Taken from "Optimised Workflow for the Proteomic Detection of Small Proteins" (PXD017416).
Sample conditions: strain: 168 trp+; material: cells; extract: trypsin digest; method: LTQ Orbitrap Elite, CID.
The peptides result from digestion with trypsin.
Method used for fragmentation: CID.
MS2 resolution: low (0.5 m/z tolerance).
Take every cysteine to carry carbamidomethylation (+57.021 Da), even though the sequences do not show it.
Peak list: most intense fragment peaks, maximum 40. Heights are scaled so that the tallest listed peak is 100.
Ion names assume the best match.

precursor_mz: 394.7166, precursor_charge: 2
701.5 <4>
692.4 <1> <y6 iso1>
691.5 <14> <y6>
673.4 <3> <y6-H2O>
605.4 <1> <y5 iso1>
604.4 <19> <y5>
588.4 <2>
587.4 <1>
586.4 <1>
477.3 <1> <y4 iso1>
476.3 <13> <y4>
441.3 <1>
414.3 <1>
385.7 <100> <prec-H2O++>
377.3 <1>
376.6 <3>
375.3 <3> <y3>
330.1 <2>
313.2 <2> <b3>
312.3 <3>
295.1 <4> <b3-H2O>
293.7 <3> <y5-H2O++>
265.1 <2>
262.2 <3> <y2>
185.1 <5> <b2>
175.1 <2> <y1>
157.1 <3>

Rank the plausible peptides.
PSQTISR
Match probability: 99%

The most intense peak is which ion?
That's prec-H2O++ at m/z 385.7, in other words the whole peptide after loss of water.

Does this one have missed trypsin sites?
No missed cleavages.

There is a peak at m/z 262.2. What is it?
Ion: y2. m/z: 262.2. Corresponds to the last 2 residues (SR), charge 1+.

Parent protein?
Alkyl hydroperoxide reductase C (ahpC, P80239), residues 100 to 106.